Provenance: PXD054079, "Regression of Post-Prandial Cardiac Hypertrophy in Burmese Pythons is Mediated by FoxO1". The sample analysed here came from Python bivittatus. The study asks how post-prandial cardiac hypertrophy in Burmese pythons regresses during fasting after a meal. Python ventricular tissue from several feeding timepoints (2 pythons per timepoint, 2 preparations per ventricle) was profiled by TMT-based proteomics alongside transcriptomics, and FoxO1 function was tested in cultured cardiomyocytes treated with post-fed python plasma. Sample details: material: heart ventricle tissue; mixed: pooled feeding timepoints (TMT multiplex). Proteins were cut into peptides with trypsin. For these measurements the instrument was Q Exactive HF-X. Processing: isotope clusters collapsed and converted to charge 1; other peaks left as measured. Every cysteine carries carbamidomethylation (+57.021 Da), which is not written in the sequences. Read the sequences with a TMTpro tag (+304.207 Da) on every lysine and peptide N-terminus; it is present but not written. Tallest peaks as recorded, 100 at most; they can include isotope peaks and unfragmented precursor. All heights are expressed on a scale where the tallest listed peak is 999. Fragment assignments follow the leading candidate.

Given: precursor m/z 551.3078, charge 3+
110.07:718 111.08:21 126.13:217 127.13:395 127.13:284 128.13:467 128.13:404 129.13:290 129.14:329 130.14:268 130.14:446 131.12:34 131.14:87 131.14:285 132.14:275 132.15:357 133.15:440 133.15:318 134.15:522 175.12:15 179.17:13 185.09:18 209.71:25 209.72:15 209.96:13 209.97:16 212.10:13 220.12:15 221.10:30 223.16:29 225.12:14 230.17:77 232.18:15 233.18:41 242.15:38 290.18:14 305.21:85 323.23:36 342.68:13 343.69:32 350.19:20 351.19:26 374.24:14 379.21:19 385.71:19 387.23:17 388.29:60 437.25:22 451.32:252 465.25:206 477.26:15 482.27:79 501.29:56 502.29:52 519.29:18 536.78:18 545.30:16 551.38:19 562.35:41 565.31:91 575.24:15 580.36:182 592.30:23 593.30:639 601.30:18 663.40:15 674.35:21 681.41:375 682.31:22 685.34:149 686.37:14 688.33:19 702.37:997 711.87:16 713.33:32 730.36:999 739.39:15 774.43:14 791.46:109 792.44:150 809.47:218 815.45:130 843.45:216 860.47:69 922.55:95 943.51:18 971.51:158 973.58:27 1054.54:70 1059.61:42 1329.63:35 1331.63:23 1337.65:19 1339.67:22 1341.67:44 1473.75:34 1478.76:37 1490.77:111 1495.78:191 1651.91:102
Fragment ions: 451.32 = y1 +K; 580.36 = y2 +E; 681.41 = y3 +T; 809.47 = y4 +Q; 922.55 = y5 +L; 1059.61 = y6 +H; 465.25 = b1 +C; 593.30 = b2 +Q; 730.36 = b3 +H; 843.45 = b4 +L; 971.51 = b5 +Q; 536.78 = b6^2+ +T; 601.30 = b7^2+ +E; 562.35 = y2-18; 663.40 = y3-18; 791.46 = y4-18; 792.44 = y4-17; 713.33 = b3-17; 1054.54 = b6-18; 592.30 = b7-18^2+; 437.25 = a1; 565.31 = a2; 702.37 = a3; 815.45 = a4; 943.51 = a5; 545.30 = precursor-18^3+; 1651.91 = precursor; 242.15 = internal LQ; 379.21 = internal QHL; 110.07 = H immonium; 305.21 = intact tag; 126.13 = reporter ion; 127.13 = reporter ion; 127.13 = reporter ion; 128.13 = reporter ion; 128.13 = reporter ion; 129.13 = reporter ion; 129.14 = reporter ion; 130.14 = reporter ion; 130.14 = reporter ion; 131.14 = reporter ion; 131.14 = reporter ion; 132.14 = reporter ion; 132.15 = reporter ion; 133.15 = reporter ion; 133.15 = reporter ion; 134.15 = reporter ion; 111.08 = H immonium M+1
Assignment: CQHLQTEK
Conf.: secure
PTMs: only the fixed ones
Chemical formula: C58[13C]14H120N16[15N]4O21S
Calculated monoisotopic mass: 1650.9009 Da
Precursor mass error: +0.4 ppm
Explained intensity: 87%
Backbone bonds with an ion: 7 of 7
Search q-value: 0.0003
Protein: Myosin-9 (MYH9, A0A9F2QYK1)
Position in protein: 931-938
Species: Python bivittatus
Precursor neutral mass: 1650.902 Da
Stretches of unproven order: none